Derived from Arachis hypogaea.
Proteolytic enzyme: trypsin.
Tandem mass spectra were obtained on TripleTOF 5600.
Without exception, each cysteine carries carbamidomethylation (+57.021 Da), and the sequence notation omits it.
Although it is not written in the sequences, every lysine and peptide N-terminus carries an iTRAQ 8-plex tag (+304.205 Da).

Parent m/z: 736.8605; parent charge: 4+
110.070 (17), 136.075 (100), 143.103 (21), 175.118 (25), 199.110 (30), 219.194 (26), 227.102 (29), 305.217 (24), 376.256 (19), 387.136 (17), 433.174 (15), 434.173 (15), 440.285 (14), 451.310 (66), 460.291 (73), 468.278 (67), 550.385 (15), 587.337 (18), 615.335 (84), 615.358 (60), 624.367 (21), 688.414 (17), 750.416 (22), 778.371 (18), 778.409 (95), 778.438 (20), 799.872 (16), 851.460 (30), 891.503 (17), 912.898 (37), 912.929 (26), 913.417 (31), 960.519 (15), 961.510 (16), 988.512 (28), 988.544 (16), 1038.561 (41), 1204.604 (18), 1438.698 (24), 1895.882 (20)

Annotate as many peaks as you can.
y1 +R at 175.118, y4 +TAI at 460.291, y7 +YLD at 851.460, y8 +H at 988.512, y10 +TD at 1204.604, y12 +SF at 1438.698, y13++ +C at 799.872, y15++ +PE at 912.929, y16 +A at 1895.882, b1 +Y at 468.278, b2 +F at 615.335, b3 +Y at 778.409, b4 +L at 891.503, b5-H2O at 960.519, a1 at 440.285, a3 at 750.416, internal PE-CO at 199.110, internal PE at 227.102, internal PEC at 387.136, imm. H at 110.070, imm. Y at 136.075

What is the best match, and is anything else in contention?
YFYLSAAPECSFTDHYLDTAIR
ID confidence: 0.99
Competing matches: none close

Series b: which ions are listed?
b1, b2, b3 and b4.

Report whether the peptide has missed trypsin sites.
Count: 0.

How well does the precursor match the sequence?
Calculated m/z 736.8587 implies an error of +2.5 ppm.